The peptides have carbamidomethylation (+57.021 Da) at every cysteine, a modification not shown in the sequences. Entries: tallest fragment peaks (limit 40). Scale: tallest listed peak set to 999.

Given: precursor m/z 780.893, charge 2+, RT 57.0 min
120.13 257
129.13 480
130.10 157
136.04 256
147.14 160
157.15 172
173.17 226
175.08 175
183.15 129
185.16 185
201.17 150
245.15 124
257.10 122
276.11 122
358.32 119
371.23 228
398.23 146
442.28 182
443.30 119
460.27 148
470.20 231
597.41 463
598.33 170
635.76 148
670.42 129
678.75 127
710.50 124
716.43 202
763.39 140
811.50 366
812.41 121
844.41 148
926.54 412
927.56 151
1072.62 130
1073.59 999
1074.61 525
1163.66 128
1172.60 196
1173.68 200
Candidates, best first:
1. FGPSVFDTLPNGGPR [99%]
Elemental formula: C71H105N19O21; Calculated mass: 1559.7732 Da; Intensity explained: 51%
Labelled peaks: y1 at 175.08; y6 at 597.41; y7 at 710.50; y8 at 811.50; y9 at 926.54; y10 at 1073.59; y11 at 1172.60; y1-H2O at 157.15; b4-H2O at 371.23; b5-H2O at 470.20; a5 at 460.27; y6 isotope at 598.33; y8 isotope at 812.41; y9 isotope at 927.56; y10 isotope at 1074.61

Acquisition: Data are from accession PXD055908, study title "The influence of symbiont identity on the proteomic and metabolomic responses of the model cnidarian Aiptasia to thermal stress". The sample originates from Exaiptasia diaphana. Sample details: material: host tissue fraction (symbionts removed). Proteins were digested with trypsin. MS/MS on Orbitrap Fusion Lumos, fragmentation by HCD. Fragment tolerance: 0.5 m/z.